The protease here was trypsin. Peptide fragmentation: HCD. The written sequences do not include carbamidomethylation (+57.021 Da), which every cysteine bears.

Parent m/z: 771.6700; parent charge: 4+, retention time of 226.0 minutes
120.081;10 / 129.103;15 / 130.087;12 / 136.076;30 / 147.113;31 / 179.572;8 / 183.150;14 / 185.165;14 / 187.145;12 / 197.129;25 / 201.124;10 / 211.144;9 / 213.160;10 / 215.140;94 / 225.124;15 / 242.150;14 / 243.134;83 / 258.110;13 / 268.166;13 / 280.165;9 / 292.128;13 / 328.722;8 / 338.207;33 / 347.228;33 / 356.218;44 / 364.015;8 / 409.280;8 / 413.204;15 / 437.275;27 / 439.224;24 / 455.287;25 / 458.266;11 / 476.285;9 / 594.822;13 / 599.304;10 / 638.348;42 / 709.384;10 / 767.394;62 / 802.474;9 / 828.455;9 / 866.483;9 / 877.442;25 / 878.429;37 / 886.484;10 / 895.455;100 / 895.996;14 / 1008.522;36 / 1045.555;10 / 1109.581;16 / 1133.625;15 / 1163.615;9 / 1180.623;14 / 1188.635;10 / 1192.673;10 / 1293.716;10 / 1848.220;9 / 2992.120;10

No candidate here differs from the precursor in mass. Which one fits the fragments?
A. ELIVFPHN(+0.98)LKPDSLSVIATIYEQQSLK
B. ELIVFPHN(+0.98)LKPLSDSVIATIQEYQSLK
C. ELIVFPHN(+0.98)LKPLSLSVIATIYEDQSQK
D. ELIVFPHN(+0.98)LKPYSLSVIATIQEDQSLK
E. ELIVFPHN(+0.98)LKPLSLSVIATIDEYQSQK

Option B, ELIVFPHN(+0.98)LKPLSDSVIATIQEYQSLK. Per candidate, the matched b and y ions number 12 for A, 14 for B, 5 for C, 6 for D and 5 for E.

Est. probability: 99%
Peak identities:
147.11: y1
347.23: y3
638.35: y5
767.39: y6
895.46: y7
1008.52: y8
1109.58: y9
1180.62: y10
1293.72: y11
243.13: b2
356.22: b3
455.29: b4
1192.67: b10
896.00: b16²⁺
129.10: y1-H2O
130.09: y1-NH3
458.27: y4-NH3
877.44: y7-H2O
878.43: y7-NH3
439.22: y7-H2O²⁺
225.12: b2-H2O
338.21: b3-H2O
437.28: b4-H2O
215.14: a2
183.15: internal-PL-CO
185.17: internal-IV-CO
201.12: internal-LS
211.14: internal-PL
213.16: internal-IV
242.15: internal-IQ
258.11: internal-QE
292.13: internal-YQ
413.20: internal-PLSD
599.30: internal-PLSDSV
120.08: imm(F)
136.08: imm(Y)